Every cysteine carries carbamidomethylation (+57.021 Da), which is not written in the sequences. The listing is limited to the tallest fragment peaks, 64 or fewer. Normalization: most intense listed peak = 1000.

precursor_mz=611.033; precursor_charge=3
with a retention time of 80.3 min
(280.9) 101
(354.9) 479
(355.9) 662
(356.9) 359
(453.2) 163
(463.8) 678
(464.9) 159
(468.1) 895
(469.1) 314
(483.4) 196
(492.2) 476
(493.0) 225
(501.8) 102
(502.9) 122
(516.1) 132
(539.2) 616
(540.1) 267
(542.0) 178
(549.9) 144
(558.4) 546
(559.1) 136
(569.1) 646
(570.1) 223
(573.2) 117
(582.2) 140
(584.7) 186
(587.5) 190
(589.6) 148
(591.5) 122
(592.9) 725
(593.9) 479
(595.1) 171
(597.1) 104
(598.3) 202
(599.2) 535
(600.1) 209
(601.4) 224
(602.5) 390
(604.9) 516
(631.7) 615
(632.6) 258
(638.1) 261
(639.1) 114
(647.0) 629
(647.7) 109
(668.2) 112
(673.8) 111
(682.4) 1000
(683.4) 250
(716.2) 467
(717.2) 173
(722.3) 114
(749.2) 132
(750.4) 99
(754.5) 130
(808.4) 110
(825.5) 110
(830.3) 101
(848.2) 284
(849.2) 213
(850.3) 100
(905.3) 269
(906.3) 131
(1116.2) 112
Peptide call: PLTQVPLVGPLFTPPVR
Conf.: almost certain
Mods: none
Elemental formula: C88H143N21O21
Theoretical neutral mass: 1830.0767 Da
Bond coverage: 9 of 16
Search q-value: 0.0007
Order not fixed by the main ion series: P1-V5, P14-R17
Ion assignments:
b9++: 453.2
y8++: 463.8
y4: 468.1
y4 13C: 469.1
y9++: 492.2
b10++: 501.8
b5: 539.2
b5 13C: 540.1
y10++: 542.0
b11++: 558.4
y5: 569.1
y5 13C: 570.1
y11++: 598.3
precursor-H2O+++: 604.9
b12++: 631.7
y12++: 647.0
b13++: 682.4
y6: 716.2
y6 13C: 717.2
b7: 749.2
b8-H2O: 830.3
b9: 905.3
b9 13C: 906.3

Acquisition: Proteins were digested with trypsin. Fragment ions were generated by CID. Low-resolution MS/MS; allow 0.5 m/z on fragment masses.